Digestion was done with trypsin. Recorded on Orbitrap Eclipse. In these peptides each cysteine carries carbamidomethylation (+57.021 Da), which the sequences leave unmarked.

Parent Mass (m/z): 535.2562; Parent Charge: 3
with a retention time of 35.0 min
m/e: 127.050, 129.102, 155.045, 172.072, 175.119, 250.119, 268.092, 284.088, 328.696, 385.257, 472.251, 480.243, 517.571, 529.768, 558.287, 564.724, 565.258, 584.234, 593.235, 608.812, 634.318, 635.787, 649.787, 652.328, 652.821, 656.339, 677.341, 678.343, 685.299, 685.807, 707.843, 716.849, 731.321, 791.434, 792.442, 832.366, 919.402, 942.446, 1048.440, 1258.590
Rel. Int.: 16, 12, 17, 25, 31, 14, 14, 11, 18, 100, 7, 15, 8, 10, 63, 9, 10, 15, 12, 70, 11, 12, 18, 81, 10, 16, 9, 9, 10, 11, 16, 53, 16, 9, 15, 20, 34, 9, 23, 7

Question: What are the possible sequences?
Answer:
* GNESTGVMGDRDPLR | 99%

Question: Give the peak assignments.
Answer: 155.045 (b2-NH3); 172.072 (b2); 175.119 (y1); 284.088 (b3-NH3); 328.696 (y5++); 385.257 (y3); 480.243 (y8++); 529.768 (y9++); 558.287 (y10++); 608.812 (y11++); 649.787 (b13-H2O++); 652.328 (y12++); 707.843 (y13-H2O++); 716.849 (y13++); 942.446 (y8-NH3)

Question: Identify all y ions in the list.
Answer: y1, y3, y5, y8, y9, y10, y11, y12 and y13.

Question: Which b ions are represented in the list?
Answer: b2.

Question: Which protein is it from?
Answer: Formin FRM1 (FRM1, S8F5G6), residues 4894 to 4908.